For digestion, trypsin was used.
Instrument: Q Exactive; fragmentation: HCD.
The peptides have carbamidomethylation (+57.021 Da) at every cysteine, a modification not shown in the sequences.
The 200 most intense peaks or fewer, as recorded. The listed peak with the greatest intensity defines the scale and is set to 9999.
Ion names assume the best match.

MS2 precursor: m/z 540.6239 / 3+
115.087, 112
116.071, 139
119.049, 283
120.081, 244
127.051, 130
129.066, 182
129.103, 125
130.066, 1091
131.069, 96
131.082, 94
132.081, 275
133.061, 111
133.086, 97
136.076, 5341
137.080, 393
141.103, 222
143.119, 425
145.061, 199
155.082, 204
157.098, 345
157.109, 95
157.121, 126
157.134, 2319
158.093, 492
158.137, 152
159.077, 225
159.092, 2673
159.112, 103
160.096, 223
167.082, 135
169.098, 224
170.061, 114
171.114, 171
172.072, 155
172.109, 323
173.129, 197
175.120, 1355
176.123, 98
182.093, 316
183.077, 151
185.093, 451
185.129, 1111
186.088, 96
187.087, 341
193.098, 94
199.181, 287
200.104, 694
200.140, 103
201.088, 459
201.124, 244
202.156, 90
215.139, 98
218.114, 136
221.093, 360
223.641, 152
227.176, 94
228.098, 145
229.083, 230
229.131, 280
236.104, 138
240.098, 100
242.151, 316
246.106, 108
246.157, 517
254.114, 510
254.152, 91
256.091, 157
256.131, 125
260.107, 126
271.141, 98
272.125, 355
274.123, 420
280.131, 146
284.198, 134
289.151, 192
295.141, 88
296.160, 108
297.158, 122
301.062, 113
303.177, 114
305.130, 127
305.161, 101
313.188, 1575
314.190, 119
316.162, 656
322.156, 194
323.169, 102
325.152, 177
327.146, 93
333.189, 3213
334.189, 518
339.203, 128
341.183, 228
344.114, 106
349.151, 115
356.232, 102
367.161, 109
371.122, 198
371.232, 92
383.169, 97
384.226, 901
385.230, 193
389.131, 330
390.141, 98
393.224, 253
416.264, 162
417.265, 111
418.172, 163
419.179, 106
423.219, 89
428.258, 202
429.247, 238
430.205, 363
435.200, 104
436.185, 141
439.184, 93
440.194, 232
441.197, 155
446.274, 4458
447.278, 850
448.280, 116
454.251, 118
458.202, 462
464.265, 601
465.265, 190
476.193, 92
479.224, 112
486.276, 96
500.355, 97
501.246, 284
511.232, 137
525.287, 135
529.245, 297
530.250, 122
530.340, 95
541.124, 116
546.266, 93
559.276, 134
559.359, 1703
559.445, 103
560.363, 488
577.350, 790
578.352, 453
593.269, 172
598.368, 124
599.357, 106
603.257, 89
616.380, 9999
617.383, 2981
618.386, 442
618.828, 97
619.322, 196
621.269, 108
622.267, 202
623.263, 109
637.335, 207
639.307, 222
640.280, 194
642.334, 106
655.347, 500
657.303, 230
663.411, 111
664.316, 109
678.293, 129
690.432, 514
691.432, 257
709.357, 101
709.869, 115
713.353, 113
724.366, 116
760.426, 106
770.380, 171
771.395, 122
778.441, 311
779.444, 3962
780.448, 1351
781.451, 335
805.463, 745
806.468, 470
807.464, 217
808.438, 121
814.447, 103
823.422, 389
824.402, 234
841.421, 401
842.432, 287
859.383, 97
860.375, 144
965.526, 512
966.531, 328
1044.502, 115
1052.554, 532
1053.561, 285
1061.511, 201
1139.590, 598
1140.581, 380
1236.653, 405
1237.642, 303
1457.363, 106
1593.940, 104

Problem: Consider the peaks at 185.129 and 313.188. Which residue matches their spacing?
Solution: The difference is 128.059, which corresponds to glutamine (Q), residue mass 128.059.

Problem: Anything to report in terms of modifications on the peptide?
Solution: Negative.

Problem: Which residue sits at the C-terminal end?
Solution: Arginine, written R.

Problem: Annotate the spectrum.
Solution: y1 at 175.120; y2 at 246.157; y3 at 333.189; y4 at 446.274; y4^2 at 223.641; y5 at 559.359; y6 at 616.380; y7 at 779.444; y8 at 965.526; y9 at 1052.554; y10 at 1139.590; y11 at 1236.653; y11^2 at 618.828; b2 at 185.129; b3 at 313.188; b4 at 384.226; b7 at 655.347; b8 at 841.421; b10 at 1061.511; y1-H2O at 157.109; y1-NH3 at 158.093; y2-NH3 at 229.131; y3-NH3 at 316.162; y4-NH3 at 429.247; y6-H2O at 598.368; y6-NH3 at 599.357; b3-NH3 at 296.160; b7-H2O at 637.335; b8-NH3 at 824.402; a2 at 157.134; a4 at 356.232; int. SA-CO at 131.082; int. AP-CO at 141.103; int. GL-CO at 143.119; int. PS-CO at 157.098; int. SA at 159.077; int. PS-H2O at 167.082; int. AP at 169.098; int. GL at 171.114; int. QA-CO at 172.109; int. IS-CO at 173.129; int. PS at 185.093; int. YG-CO at 193.098; int. LI-CO at 199.181; int. QA at 200.104; int. IS at 201.124; int. YG at 221.093; int. LI at 227.176; int. LQ at 242.151; int. PSS-H2O at 254.114; int. APS at 256.131; int. PSS at 272.125; int. GLI at 284.198; int. QAP at 297.158; int. GLIS at 371.232; int. PSSW at 458.202; int. PSSWY at 621.269; int. PSSWYG at 678.293; imm Y at 136.076; imm W at 159.092; imm Y iso1 at 137.080; a2 iso1 at 158.137; imm W iso1 at 160.096; y1 iso1 at 176.123; b3 iso1 at 314.190; y3 iso1 at 334.189; b4 iso1 at 385.230; y4 iso1 at 447.278; y4 iso2 at 448.280; y5 iso1 at 560.363; y6 iso1 at 617.383; y6 iso2 at 618.386; y7 iso1 at 780.448; y7 iso2 at 781.451; b8 iso1 at 842.432; y8 iso1 at 966.531; y9 iso1 at 1053.561

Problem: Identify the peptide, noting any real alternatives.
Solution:
#1 ALQAPSSWYGLISAR (confidence 99%)